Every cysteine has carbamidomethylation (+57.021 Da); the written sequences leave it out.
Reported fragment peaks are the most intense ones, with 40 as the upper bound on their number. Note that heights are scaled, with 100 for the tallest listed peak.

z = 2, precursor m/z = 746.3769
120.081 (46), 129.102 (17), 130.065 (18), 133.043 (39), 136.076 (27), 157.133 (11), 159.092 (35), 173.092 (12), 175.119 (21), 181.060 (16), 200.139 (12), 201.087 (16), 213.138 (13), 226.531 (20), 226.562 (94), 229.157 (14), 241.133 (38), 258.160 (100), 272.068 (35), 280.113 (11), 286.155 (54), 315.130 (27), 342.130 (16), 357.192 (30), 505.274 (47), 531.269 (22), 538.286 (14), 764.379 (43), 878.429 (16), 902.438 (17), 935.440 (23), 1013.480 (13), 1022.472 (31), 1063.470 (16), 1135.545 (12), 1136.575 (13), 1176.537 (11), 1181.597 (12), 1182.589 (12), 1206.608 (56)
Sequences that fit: {"WVALSGNPEDIYK": 0.99}
Modified residues: none
Elemental formula: C69H102N16O21
Theoretical neutral mass: 1490.7405 Da
Precursor mass error: -0.9 ppm
Bond coverage: 8 of 12
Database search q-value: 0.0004
Species: Fervidobacterium changbaicum
Measured neutral mass: 1490.739 Da
Residues whose order the peaks leave open: W1-V2, P8-E9, D10-I11, Y12-K13
Peak annotations: 129.102: y_1-H2O; 136.076: immonium Y; 159.092: immonium W; 258.160: a_2; 286.155: b_2; 342.130: int PED; 357.192: b_3; 538.286: y_4; 764.379: y_6; 878.429: y_7; 935.440: y_8; 1022.472: y_9; 1135.545: y_10; 1182.589: b_11; 1206.608: y_11

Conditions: The origin of the sample is Fervidobacterium changbaicum. Conditions of this sample: strain: CBS-1; genome: CP026721. For digestion, trypsin was used. Mass spectrometer used: Orbitrap Exploris 480.